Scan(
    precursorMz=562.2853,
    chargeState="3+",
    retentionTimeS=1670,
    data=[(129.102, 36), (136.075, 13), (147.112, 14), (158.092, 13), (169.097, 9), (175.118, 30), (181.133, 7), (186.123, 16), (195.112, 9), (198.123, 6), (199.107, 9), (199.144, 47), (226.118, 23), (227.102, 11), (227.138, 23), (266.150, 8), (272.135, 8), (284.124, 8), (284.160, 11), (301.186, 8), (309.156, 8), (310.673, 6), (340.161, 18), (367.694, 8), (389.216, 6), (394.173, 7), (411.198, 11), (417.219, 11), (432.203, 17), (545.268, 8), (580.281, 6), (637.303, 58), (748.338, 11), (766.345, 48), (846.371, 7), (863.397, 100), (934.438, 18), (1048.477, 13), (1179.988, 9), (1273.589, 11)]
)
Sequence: (+26)-LSGKPQNAPEGYQNR - strong, 90%
Calculated monoisotopic mass: 1683.8329 Da | Precursor error: +0.7 ppm | Residues whose order the peaks leave open: L1-S2, P5-Q6, Q13-N14
Ion assignments: 175.118 -> y1, 417.219 -> y3, 580.281 -> y4, 637.303 -> y5, 766.345 -> y6, 863.397 -> y7, 432.203 -> y7^2, 934.438 -> y8, 1048.477 -> y9, 1273.589 -> y11, 227.138 -> b2, 284.160 -> b3, 158.092 -> y1-17, 272.135 -> y2-17, 748.338 -> y6-18, 846.371 -> y7-17, 266.150 -> b3-18, 310.673 -> b6-17^2, 367.694 -> b7-17^2, 199.144 -> a2, 169.097 -> internal AP, 186.123 -> internal GK, 198.123 -> internal PQ-28, 199.107 -> internal PE-28, 226.118 -> internal PQ, 227.102 -> internal PE, 284.124 -> internal PEG, 340.161 -> internal PQN, 411.198 -> internal PQNA, 136.075 -> imm Y

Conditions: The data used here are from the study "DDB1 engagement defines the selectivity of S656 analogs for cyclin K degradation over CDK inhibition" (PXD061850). Source species: Homo sapiens. Experimental condition: strain: OCI-AML5; material: cells. Protease: trypsin. Acquisition details: instrument Q Exactive HF, fragmentation HCD.